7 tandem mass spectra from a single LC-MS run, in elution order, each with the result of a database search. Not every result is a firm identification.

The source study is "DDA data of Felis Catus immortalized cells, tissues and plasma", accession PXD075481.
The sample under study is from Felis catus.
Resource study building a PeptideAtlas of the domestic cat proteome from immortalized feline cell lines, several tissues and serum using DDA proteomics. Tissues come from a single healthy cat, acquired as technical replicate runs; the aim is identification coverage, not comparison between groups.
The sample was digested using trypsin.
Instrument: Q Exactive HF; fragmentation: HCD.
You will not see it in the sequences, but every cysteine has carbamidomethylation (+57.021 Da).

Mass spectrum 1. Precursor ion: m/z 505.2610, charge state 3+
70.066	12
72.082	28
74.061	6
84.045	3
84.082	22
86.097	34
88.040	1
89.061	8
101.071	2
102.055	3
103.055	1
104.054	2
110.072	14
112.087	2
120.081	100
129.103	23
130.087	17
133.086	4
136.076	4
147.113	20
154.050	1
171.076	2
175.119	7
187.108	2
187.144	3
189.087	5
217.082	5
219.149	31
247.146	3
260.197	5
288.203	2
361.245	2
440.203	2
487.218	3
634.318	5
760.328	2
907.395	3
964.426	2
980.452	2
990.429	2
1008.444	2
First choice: FVSEADRNSFTLK
Confidence: high, 90%
Next best: none
Peak identities: 147.113: y1 +K; 74.061: y1 2+; 260.197: y2 +L; 361.245: y3 +T; 634.318: y11 2+; 247.146: b2 +FV; 129.103: y1-H2O; 130.087: y1-NH3; 219.149: a2; 187.108: internal-VS; 189.087: internal-SE-CO; 217.082: internal-SE; 72.082: immonium V; 84.045: immonium E-H2O; 84.082: immonium K-NH3; 86.097: immonium L/I; 88.040: immonium D; 102.055: immonium E; 112.087: immonium R-NH3; 120.081: immonium F

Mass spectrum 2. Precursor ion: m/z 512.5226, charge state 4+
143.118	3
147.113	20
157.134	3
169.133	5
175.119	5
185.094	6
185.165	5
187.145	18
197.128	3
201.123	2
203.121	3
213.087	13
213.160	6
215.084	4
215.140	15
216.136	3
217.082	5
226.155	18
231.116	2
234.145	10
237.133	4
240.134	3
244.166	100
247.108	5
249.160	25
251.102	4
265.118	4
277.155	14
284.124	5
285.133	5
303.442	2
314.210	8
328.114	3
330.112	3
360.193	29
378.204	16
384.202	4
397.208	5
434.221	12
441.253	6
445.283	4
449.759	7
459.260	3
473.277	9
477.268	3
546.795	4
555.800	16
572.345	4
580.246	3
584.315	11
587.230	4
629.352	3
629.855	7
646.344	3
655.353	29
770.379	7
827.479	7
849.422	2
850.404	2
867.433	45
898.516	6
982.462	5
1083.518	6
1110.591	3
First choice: LYTLVMTDPDAPSRKDPK
Confidence: high, 90%
Next best: none
Peak identities: 147.113: y1 +K; 244.166: y2 +P; 827.479: y7; 898.516: y8 +A; 449.759: y8 2+; 1110.591: y10 +PD; 555.800: y10 2+; 277.155: b2 +LY; 378.204: b3 +T; 226.155: y2-H2O; 441.253: y8-NH3 2+; 546.795: y10-H2O 2+; 770.379: y14-NH3 2+; 360.193: b3-H2O; 473.277: b4-H2O; 572.345: b5-H2O; 249.160: a2; 185.094: internal-PS; 185.165: internal-LV-CO; 187.145: internal-TL-CO; 197.128: internal-TL-H2O; 203.121: internal-VM-CO; 213.087: internal-DP; 213.160: internal-LV; 215.140: internal-TL; 217.082: internal-TD; 231.116: internal-VM; 247.108: internal-YT-H2O; 265.118: internal-YT; 284.124: internal-PDA; 314.210: internal-TLV; 328.114: internal-DPD; 584.315: internal-PSRKD

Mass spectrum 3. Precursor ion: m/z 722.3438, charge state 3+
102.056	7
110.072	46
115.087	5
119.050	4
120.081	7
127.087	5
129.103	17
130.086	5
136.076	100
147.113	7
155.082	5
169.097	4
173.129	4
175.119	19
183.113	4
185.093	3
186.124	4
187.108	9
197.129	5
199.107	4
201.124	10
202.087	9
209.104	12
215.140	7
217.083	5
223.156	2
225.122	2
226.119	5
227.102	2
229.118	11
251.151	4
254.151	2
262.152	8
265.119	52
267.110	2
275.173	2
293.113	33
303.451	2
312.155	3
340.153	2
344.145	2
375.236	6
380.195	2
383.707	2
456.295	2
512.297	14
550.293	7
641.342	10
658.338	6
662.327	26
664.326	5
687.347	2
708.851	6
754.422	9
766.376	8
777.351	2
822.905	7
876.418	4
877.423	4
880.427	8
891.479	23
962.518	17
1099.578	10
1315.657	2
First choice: YEIDLDTSEHAHLEHISR
Confidence: very high, 99%
Next best: none
Peak identities: 175.119: y1 +R; 262.152: y2 +S; 375.236: y3 +I; 512.297: y4 +H; 641.342: y5 +E; 754.422: y6 +L; 891.479: y7 +H; 962.518: y8 +A; 1099.578: y9 +H; 550.293: y9 2+; 1315.657: y11 +SE; 658.338: y11 2+; 708.851: y12 2+ +T; 766.376: y13 2+ +D; 822.905: y14 2+ +L; 880.427: y15 2+ +D; 293.113: b2 +YE; 265.119: a2; 173.129: internal-IS-CO; 183.113: internal-IS-H2O; 201.124: internal-IS; 209.104: internal-HA; 217.083: internal-DT; 223.156: internal-HL-CO; 229.118: internal-ID; 251.151: internal-HL; 267.110: internal-EH; 344.145: internal-DLD; 380.195: internal-HLE; 102.056: immonium E; 110.072: immonium H; 136.076: immonium Y

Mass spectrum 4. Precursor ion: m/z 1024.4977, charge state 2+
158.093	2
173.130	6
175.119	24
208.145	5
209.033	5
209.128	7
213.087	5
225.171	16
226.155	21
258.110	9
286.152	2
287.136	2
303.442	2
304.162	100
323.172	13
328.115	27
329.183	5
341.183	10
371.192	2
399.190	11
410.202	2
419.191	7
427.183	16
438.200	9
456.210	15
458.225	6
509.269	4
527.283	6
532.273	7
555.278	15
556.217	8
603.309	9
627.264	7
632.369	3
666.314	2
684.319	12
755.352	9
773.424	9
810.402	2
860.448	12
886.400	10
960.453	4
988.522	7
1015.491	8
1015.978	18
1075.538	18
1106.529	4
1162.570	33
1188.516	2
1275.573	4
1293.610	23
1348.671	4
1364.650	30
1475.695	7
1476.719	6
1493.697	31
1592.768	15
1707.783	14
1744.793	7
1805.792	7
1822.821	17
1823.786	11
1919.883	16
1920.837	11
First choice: KPDDVEAMSSQSGLALDER
Confidence: very high, 99%
Next best: none
Peak identities: 175.119: y1 +R; 304.162: y2 +E; 419.191: y3 +D; 532.273: y4 +L; 603.309: y5 +A; 773.424: y7 +GL; 860.448: y8 +S; 988.522: y9 +Q; 1075.538: y10 +S; 1162.570: y11 +S; 1293.610: y12 +M; 1364.650: y13 +A; 1493.697: y14 +E; 1592.768: y15 +V; 1707.783: y16 +D; 1822.821: y17 +D; 1919.883: y18 +P; 960.453: y18 2+; 226.155: b2 +KP; 341.183: b3 +D; 456.210: b4 +D; 555.278: b5 +V; 684.319: b6 +E; 755.352: b7 +A; 886.400: b8 +M; 1188.516: b11 +SSQ; 1275.573: b12 +S; 1744.793: b17; 158.093: y1-NH3; 286.152: y2-H2O; 287.136: y2-NH3; 1475.695: y14-H2O; 1805.792: y17-NH3; 208.145: b2-H2O; 209.128: b2-NH3; 323.172: b3-H2O; 438.200: b4-H2O; 666.314: b6-H2O; 527.283: a5; 1015.491: precursor-H2O 2+; 1015.978: precursor-NH3 2+; 213.087: internal-PD; 328.115: internal-PDD; 329.183: internal-SGLA; 427.183: internal-PDDV; 627.264: internal-PDDVEA

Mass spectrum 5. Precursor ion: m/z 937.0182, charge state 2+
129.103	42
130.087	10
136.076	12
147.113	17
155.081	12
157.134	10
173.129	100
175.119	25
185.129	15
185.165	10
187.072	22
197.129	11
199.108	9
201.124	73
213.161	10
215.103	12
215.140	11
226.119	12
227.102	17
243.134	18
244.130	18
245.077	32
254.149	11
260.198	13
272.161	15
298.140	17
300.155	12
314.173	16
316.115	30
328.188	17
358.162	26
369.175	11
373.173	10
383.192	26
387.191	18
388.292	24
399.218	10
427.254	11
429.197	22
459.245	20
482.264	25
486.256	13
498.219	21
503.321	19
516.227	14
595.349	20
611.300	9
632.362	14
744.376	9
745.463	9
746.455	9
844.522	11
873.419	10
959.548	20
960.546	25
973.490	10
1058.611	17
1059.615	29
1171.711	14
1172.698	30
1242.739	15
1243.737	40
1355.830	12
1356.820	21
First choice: GLTDELALVDVDEDKLK
Confidence: high, 90%
Next best: none
Peak identities: 147.113: y1 +K; 260.198: y2 +L; 388.292: y3 +K; 503.321: y4 +D; 632.362: y5 +E; 272.161: b3 +GLT; 387.191: b4 +D; 516.227: b5 +E; 129.103: y1-H2O; 130.087: y1-NH3; 254.149: b3-H2O; 369.175: b4-H2O; 498.219: b5-H2O; 611.300: b6-H2O

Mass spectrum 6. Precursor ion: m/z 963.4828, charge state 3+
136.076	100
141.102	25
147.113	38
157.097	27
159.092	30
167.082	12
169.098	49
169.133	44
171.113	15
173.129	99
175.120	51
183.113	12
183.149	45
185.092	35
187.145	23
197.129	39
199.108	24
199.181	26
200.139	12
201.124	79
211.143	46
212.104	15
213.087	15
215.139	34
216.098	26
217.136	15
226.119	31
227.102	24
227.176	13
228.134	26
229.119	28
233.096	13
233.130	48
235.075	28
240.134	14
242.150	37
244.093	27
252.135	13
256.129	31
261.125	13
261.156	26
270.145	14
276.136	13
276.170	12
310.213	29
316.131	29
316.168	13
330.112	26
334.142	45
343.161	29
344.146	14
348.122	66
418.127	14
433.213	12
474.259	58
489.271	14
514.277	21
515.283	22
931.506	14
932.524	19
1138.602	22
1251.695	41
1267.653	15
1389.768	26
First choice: VSM(ox)ILQSPAFCEELESMIQEQFKK
Confidence: low, 60%
Next best: none
Peak identities: 147.113: y1 +K; 1138.602: y9; 1267.653: y10 +E; 334.142: b3 +VSM(ox); 169.098: b2-H2O; 270.145: b3-CH4SO; 316.131: b3-H2O

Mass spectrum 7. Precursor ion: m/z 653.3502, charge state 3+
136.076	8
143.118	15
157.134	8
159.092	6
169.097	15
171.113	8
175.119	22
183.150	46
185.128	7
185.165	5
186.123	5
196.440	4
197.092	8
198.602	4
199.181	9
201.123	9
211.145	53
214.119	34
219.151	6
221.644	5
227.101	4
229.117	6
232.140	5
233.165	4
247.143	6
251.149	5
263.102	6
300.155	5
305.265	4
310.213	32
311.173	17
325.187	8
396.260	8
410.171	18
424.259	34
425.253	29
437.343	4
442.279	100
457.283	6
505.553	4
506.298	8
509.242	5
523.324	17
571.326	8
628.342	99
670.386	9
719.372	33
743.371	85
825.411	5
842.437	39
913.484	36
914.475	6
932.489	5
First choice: VNPIVFFDIAVDGEPLGR
Confidence: very high, 99%
Next best: none
Peak identities: 175.119: y1 +R; 232.140: y2 +G; 442.279: y4 +PL; 221.644: y4 2+; 571.326: y5 +E; 628.342: y6 +G; 743.371: y7 +D; 842.437: y8 +V; 913.484: y9 +A; 214.119: b2 +VN; 311.173: b3 +P; 424.259: b4 +I; 523.324: b5 +V; 670.386: b6 +F; 932.489: b8 +FD; 425.253: y4-NH3; 825.411: y8-NH3; 197.092: b2-NH3; 506.298: b5-NH3; 914.475: b8-H2O; 186.123: a2; 396.260: a4; 143.118: internal-AV-CO; 157.134: internal-IA-CO; 171.113: internal-AV; 183.150: internal-PI-CO; 185.128: internal-IA; 201.123: internal-DI-CO; 211.145: internal-PI; 219.151: internal-VF-CO; 227.101: internal-EP; 229.117: internal-DI; 247.143: internal-VF; 263.102: internal-FD; 300.155: internal-DIA; 310.213: internal-PIV; 325.187: internal-NPI; 410.171: internal-FFD; 457.283: internal-PIVF; 509.242: internal-VFFD; 719.372: internal-PIVFFD